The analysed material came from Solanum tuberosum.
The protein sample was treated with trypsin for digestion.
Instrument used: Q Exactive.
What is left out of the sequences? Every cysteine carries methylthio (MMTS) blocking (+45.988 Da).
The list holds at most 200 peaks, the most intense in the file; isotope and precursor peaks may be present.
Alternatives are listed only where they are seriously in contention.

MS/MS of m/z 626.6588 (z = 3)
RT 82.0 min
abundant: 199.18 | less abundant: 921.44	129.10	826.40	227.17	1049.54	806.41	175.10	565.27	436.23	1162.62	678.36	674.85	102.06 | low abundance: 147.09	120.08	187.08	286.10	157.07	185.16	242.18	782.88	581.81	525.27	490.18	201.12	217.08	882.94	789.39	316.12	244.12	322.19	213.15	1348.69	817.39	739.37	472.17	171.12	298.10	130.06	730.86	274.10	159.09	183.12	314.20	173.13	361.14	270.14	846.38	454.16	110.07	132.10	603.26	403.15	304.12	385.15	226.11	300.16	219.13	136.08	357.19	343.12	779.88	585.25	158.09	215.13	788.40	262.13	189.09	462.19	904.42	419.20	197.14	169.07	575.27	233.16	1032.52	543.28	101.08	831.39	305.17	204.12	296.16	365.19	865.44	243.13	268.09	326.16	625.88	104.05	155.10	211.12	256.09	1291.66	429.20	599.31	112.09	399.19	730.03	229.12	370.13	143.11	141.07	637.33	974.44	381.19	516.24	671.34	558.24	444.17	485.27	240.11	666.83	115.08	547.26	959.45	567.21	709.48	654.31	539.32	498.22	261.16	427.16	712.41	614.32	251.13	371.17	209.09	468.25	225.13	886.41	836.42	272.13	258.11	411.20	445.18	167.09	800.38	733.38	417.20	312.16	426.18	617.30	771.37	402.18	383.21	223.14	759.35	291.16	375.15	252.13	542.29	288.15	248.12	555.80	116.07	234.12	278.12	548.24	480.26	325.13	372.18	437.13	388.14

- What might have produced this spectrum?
  LLSSEGELKDQLENFR [0.99]

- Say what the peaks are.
  102.06 Imm-E, 112.09 Imm-R-NH3, 120.08 Imm-F, 173.13 int(LS-CO), 189.09 int(SE-CO), 199.18 a2, 201.12 int(LS), 217.08 int(SE), 274.10 int(SEG), 298.10 int(EGE-H2O), 300.16 int(GEL), 316.12 int(EGE), 322.19 y2, 403.15 int(SEGE), 419.20 y3-NH3, 429.20 int(EGEL), 436.23 y3, 485.27 int(LKDQ), 525.27 y8^2+, 547.26 y4-H2O, 548.24 y4-NH3, 565.27 y4, 581.81 y9^2+, 637.33 y10-H2O^2+, 674.85 y11^2+, 678.36 y5, 730.86 y12-NH3^2+, 739.37 y12^2+, 782.88 y13^2+, 788.40 y6-H2O, 789.39 y6-NH3, 806.41 y6, 817.39 y14-H2O^2+, 826.40 y14^2+, 882.94 y15^2+, 904.42 y7-NH3, 921.44 y7, 1032.52 y8-NH3, 1049.54 y8, 1162.62 y9, 1291.66 y10, 1348.69 y11

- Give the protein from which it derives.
  4-alpha-glucanotransferase, chloroplastic/amyloplastic (DPEP, Q06801), residues 194 to 209; it is shared, with other genes numbering 2.

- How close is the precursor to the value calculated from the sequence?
  The computed m/z is 626.6583; the error is therefore +0.8 ppm.

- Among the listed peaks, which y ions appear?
  y2, y3, y4, y5, y6, y7, y8, y9, y10, y11, y12, y13, y14 and y15.